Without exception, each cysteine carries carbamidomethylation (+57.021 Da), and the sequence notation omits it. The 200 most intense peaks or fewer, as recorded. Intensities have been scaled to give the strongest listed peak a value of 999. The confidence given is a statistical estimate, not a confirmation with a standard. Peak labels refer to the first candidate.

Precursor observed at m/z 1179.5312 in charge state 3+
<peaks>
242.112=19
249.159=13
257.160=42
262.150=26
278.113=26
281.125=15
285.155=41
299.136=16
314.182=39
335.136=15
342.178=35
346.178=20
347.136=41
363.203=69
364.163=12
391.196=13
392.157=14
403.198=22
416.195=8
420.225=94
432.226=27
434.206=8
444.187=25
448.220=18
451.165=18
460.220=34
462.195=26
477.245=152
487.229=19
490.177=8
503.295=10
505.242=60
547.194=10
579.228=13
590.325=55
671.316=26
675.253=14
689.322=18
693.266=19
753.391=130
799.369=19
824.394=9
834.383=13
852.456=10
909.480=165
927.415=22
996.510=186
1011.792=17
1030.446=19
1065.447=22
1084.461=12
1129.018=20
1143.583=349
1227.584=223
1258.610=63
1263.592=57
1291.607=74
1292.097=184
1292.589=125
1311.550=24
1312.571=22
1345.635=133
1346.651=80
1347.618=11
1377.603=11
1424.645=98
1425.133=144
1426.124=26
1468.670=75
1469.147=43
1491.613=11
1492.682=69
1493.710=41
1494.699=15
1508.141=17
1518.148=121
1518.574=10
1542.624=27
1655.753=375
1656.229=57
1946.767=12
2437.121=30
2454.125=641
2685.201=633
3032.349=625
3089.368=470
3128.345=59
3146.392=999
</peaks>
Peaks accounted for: no ion series assigned
Match: no reliable match

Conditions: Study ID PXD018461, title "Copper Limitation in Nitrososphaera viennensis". Organism of origin: Nitrososphaera viennensis EN76. Sample conditions: strain: EN76; material: cells; treatment: copper limitation (TETA chelator); time: 13 days; extract: TRIzol protein extract. Digestion was done with trypsin. The peptides were measured on Q Exactive Plus. Where isotope peaks gave a fragment's charge, it was converted to its singly charged m/z.